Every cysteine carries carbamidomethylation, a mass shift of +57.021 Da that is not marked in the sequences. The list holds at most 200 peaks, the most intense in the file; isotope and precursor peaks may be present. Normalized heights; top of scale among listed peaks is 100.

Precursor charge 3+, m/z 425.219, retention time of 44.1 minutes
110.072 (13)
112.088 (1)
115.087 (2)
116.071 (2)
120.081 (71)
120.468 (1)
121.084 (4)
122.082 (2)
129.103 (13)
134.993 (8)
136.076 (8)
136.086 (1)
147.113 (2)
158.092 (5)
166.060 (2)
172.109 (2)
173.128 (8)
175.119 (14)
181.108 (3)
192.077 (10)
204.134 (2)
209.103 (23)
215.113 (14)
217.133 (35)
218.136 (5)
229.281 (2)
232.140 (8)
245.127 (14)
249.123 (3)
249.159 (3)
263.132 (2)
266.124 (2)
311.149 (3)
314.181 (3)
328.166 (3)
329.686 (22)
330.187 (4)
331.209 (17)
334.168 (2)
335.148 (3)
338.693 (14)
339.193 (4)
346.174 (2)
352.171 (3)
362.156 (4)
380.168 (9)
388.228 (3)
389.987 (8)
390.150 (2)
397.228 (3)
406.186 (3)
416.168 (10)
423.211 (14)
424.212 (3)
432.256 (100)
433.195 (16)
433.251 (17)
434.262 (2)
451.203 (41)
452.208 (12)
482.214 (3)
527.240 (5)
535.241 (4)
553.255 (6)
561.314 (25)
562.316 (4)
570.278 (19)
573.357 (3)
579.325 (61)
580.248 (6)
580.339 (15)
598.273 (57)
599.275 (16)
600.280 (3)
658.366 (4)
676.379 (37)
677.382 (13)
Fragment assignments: y1 +R at 175.119 | y2 +G at 232.140 | y3 +V at 331.209 | y4 +T at 432.256 | y5 +F at 579.325 | y6 +P at 676.379 | y6^2+ at 338.693 | b2 +AH at 209.103 | b3 +G at 266.124 | b5 +GG at 380.168 | b6 +A at 451.203 | b7 +F at 598.273 | y1-17 at 158.092 | y2-17 at 215.113 | y3-17 at 314.181 | y5-18 at 561.314 | y6-18 at 658.366 | y6-18^2+ at 329.686 | b5-18 at 362.156 | b6-18 at 433.195 | a2 at 181.108 | a5 at 352.171 | a6 at 423.211 | a7 at 570.278 | internal FP-28 at 217.133 | internal FP at 245.127 | internal FT at 249.123 | internal PFT-18 at 328.166 | internal PFT at 346.174 | H immonium at 110.072 | R-17 immonium at 112.088 | F immonium at 120.081 | F immonium isotope at 121.084 | internal FP-28 isotope at 218.136 | y6-18^2+ isotope at 330.187 | y6^2+ isotope at 339.193 | a6 isotope at 424.212 | b6 isotope at 452.208 | y5-18 isotope at 562.316 | b7 isotope at 599.275 | b7 2nd isotope at 600.280 | y6 isotope at 677.382
Suggested sequence: AHGGGAFPFTVGR
Confidence: very strong, 99%
Chemical formula: C58H84N18O15
Source protein: 2-amino-3-carboxymuconate-6-semialdehyde decarboxylase (ACMSD, Q8TDX5)

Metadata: Taxonomy: Homo sapiens. Acquired with HCD fragmentation.